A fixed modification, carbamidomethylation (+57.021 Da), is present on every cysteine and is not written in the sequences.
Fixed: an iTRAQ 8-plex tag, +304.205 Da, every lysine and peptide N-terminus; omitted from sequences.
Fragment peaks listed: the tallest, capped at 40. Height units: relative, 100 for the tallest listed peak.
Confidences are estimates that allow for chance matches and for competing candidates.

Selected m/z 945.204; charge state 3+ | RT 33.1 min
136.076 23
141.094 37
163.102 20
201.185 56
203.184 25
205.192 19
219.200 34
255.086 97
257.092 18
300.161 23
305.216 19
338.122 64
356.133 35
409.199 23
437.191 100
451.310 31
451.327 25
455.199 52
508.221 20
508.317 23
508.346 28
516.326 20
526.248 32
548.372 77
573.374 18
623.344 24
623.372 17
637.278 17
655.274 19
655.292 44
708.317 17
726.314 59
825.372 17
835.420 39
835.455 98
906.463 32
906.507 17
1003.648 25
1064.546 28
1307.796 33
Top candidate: KFFIYVQNYEETDPK (90%)
Modifications: only the fixed ones
Elemental formula: C112[13C]21H201N28[15N]3O36
Bond coverage: 5 of 14
Protein match: Guanosine nucleotide diphosphate dissociation inhibitor (Ahy_B03g062363, A0A444ZU42)
Residues: 154-168
Protein's organism: Arachis hypogaea
Residues whose order the peaks leave open: K1-F3, I4-Y5, V6-Y9, E10-D13
Labelled peaks:
451.310: y1
548.372: y2
516.326: b3++
1307.796: b5
906.507: b9++
1003.648: a3
136.076: imm Y

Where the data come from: The sample was prepared from Arachis hypogaea. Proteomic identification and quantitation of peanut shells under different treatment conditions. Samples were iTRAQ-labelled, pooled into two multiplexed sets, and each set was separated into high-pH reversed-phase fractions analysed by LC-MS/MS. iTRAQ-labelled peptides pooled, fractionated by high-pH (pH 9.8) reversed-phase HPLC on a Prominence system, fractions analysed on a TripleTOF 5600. Sample details: run type: fraction series; material: shell; extract: high-pH reversed-phase peptide fraction; itraq channels: mixed treatment conditions. Proteolysis: trypsin. The measurements were made on TripleTOF 5600.